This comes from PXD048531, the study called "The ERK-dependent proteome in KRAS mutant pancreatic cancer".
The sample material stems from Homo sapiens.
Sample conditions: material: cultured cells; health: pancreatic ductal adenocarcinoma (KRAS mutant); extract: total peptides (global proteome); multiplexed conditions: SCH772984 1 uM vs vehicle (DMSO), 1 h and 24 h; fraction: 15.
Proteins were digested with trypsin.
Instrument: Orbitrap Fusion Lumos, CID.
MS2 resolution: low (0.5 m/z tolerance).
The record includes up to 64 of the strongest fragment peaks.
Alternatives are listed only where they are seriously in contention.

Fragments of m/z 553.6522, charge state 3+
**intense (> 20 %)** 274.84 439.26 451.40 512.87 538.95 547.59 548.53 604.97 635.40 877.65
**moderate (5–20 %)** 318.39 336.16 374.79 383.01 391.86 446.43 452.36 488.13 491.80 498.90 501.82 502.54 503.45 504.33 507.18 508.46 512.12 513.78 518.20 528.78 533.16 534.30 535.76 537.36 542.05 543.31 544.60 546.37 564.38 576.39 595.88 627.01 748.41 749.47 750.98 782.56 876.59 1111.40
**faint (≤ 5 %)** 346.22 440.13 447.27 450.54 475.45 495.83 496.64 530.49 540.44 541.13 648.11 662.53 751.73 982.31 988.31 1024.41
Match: [+304.2071]-AVC[+57.0215]LEFSPK[+304.2071]
Assignment confidence: 0.99
Alternatives: n/a
PTMs: a TMTpro tag on the N-terminus, carbamidomethylation on C3 and a TMTpro tag on K9; Elemental formula: C63[13C]14H125N13[15N]4O20S; Monoisotopic mass: 1657.9359 Da; Share of listed intensity explained: 38%; Backbone bonds with an ion: 5 of 8; Protein: Eukaryotic translation initiation factor 2A (EIF2A, Q9BY44); Position in protein: 78-86; Organism: Homo sapiens; Measured neutral mass: 1657.935 Da; Order taken from the database: A1-V2, C3-L4, F6-S7
Peak identities:
- y(2)^2+, 274.84
- y(3)^2+ or b(3)^2+, 318.39
- b(4)^2+, 374.79
- y(4)^2+, 391.86
- b(5)^2+, 439.26
- y(1), 451.40
- y(1) isotope, 452.36
- b(2), 475.45
- y(6)^2+ or b(6)^2+, 512.87
- y(2)-H2O, 530.49
- b(8)-H2O^2+, 595.88
- b(8)^2+, 604.97
- y(3) or b(3), 635.40
- b(4), 748.41
- b(4) isotope, 749.47
- y(4), 782.56
- b(5), 877.65